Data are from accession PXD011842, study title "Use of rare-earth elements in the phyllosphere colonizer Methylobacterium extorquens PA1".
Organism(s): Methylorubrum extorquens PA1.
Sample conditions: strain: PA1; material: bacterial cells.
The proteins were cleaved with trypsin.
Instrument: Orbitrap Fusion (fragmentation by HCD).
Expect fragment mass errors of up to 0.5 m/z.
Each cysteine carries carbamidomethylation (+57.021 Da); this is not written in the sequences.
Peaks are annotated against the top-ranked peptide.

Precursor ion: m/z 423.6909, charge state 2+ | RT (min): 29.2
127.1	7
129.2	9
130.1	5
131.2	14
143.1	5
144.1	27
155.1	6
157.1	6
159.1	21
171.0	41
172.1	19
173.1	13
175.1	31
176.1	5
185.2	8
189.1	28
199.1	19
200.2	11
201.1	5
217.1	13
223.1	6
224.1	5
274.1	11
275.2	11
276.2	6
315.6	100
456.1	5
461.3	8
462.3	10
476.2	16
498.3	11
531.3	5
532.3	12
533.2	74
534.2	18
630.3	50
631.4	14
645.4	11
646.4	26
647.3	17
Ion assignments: {"175.1": "y1", "476.2": "y3", "533.2": "y4", "630.3": "y5", "315.6": "y5(2+)", "217.1": "b2", "157.1": "y1-18", "199.1": "b2-18", "189.1": "a2", "159.1": "immonium W", "534.2": "y4 iso1", "631.4": "y5 iso1"}
Rank 1: DTPGWDR
Estimated probability: 98%
Other contenders: nothing close
Modifications: none
Formula: C36H51N11O13
Calculated monoisotopic mass: 845.3668 Da
Precursor error: +0.6 ppm
Intensity explained: 55%
Cleavages seen: 4 of 6
From protein: L,D-transpeptidase family protein (KEC54_08040, A0A1P8QIM4)
Species: Methylorubrum extorquens
Precursor neutral mass: 845.367 Da
Stretches of unproven order: D1-T2, W5-D6